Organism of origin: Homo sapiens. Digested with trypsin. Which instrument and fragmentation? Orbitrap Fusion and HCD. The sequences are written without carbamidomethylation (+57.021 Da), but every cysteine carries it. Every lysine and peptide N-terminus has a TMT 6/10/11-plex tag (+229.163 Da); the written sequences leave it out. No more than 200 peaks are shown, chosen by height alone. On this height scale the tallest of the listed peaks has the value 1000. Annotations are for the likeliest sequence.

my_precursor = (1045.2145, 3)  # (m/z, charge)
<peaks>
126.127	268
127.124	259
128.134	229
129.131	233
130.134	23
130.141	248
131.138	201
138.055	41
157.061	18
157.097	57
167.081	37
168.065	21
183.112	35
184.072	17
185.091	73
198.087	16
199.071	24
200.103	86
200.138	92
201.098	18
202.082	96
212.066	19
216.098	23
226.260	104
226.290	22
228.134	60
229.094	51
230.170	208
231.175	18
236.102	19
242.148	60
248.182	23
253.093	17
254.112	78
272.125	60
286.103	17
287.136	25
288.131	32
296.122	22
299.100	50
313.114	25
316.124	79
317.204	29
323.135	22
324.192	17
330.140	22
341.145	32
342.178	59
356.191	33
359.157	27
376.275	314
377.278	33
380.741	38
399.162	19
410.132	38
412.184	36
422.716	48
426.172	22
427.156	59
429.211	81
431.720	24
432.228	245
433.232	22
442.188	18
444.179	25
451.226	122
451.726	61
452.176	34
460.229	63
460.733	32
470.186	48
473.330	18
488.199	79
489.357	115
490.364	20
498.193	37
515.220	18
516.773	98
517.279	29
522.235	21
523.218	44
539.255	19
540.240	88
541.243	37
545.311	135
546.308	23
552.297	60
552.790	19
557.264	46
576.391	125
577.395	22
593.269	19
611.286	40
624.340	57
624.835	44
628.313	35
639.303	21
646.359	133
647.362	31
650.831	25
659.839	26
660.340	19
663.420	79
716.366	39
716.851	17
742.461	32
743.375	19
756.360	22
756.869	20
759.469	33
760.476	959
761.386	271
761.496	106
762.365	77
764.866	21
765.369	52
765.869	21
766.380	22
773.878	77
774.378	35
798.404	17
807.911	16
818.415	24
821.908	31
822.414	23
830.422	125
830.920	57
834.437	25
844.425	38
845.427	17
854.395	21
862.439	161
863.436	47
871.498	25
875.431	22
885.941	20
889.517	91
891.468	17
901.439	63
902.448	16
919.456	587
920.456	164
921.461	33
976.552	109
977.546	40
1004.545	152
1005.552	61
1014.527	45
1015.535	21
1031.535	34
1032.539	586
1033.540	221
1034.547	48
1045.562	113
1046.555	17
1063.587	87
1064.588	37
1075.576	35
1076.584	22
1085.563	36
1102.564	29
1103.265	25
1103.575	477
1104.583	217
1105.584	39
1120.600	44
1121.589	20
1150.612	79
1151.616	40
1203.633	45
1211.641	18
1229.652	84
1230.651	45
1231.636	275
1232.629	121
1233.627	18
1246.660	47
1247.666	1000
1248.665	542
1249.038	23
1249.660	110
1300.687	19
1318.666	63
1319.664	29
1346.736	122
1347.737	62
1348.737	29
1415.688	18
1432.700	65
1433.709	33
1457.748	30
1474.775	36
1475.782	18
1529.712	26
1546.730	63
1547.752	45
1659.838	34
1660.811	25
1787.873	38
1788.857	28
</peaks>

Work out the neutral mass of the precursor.
Subtract 1.00728 from the m/z and multiply the result by 3: 3132.622 Da.

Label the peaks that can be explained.
y1 376.275, y2 489.357, y3 576.391, y4 663.420, y5 760.476, y5²⁺ 380.741, y6 889.517, y7 976.552, y8 1063.587, y9 1150.612, y10 1247.666, y10²⁺ 624.340, y11 1346.736, y12 1474.775, b1 317.204, b2 432.228, b3 545.311, b4 646.359, b5 761.386, b6 862.439, b7 919.456, b8 1032.539, b9 1103.575, b10 1231.636, b11 1318.666, b12 1432.700, b14 1659.838, b15 1787.873, y5-H2O 742.461, y6-H2O 871.498, y10-H2O 1229.652, y12-NH3 1457.748, b5-H2O 743.375, b6-H2O 844.425, b7-H2O 901.439, b8-H2O 1014.527, b9-H2O 1085.563, b12-NH3 1415.688, b13-NH3 1529.712, a6 834.437, a8 1004.545, a9 1075.576, a10 1203.633, internal PS-CO 157.097, internal PS-H2O 167.081, internal SN-H2O 184.072, internal PS 185.091, internal QS-H2O 198.087, internal AQ 200.103, internal NL-CO 200.138, internal NN-CO 201.098, internal SN 202.082, internal QS 216.098, internal NL 228.134, internal NN 229.094, internal LQ 242.148, internal PSS-H2O 254.112, internal PSS 272.125, internal AQS 287.136, internal SNN 316.124, internal QSN 330.140, internal NNL 342.178, internal NLQ 356.191, internal PSSS 359.157, internal SNNL 429.211, internal QSNN 444.179, internal PSSSE 488.199, intact tag 230.170, reporter ion 126.127, reporter ion 127.124, reporter ion 128.134, reporter ion 129.131, reporter ion 130.134, reporter ion 130.141, reporter ion 131.138, intact tag 13C 231.175, y1 13C 377.278, b2 13C 433.232, y2 13C 490.364, y3 13C 577.395, b4 13C 647.362, b6-H2O 13C 845.427, b6 13C 863.436, b7-H2O 13C 902.448, b7 13C 920.456, b7 13C2 921.461, a8 13C 1005.552, b8-H2O 13C 1015.535, b8 13C 1033.540, b8 13C2 1034.547, y8 13C 1064.588, a9 13C 1076.584, b9 13C 1104.583, b9 13C2 1105.584, y9 13C 1151.616, y10-H2O 13C 1230.651, b10 13C 1232.629, b10 13C2 1233.627, y10 13C 1248.665, y10 13C2 1249.660, b11 13C 1319.664, y11 13C 1347.737, y11 13C2 1348.737, b12 13C 1433.709, y12 13C 1475.782

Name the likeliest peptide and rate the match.
SDITDTGLAQSNNLQVPSSSEPSSLK
Confidence: secure, 99%

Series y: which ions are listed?
y1, y2, y3, y4, y5, y6, y7, y8, y9, y10, y11 and y12.

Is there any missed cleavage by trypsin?
No missed sites.

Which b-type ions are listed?
b1, b2, b3, b4, b5, b6, b7, b8, b9, b10, b11, b12, b14 and b15.